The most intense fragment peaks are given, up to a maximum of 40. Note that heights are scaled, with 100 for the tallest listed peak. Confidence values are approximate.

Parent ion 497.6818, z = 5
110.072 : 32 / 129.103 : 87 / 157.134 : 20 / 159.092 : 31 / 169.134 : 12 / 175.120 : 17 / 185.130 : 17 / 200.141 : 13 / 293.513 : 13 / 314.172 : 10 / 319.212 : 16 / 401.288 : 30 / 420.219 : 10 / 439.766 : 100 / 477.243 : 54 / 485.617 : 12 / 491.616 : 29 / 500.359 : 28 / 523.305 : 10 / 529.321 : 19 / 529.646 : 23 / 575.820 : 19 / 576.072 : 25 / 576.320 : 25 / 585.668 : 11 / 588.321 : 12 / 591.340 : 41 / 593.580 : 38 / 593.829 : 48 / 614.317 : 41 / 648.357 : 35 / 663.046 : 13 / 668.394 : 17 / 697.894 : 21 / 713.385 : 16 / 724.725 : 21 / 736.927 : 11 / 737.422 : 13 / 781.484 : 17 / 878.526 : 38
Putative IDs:
1) LAKGEDVWLHTKDIPGSHVLIR	0.99
Molecular formula: C113H182N32O31
Share of listed intensity explained: 52%
Backbone bonds with an ion: 11 of 21
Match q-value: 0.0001
Neutral mass: 2483.373 Da
Order not fixed by the main ion series: L1-A2, G4-D6, W8-L9, T11-I14, P15-S17
Identified fragments: 175.120 y1 | 401.288 y3 | 500.359 y4 | 319.212 y5²⁺ | 878.526 y8 | 439.766 y8²⁺ | 293.513 y8³⁺ | 668.394 y12²⁺ | 736.927 y13²⁺ | 491.616 y13³⁺ | 591.340 y15³⁺ | 724.725 y19³⁺ | 185.130 b2 | 614.317 b6 | 713.385 b7 | 157.134 a2 | 200.141 internal-AK | 110.072 imm(H) | 159.092 imm(W) | 737.422 y13²⁺ iso1

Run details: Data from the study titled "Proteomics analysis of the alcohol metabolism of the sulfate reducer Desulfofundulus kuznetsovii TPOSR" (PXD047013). Organism(s): Desulfofundulus sp. TPOSR. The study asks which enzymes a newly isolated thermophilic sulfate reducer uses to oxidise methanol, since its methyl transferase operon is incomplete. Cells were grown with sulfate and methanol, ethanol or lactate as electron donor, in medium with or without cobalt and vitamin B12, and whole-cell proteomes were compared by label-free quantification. Sample details: strain: TPOSR (DSM 110707); genome: GCF_011393055.1; material: cells; treatment: lactate (20 mM) as electron donor; time: mid-exponential phase. The peptides result from digestion with trypsin. Instrument: Orbitrap Exploris 480 (fragmentation by HCD).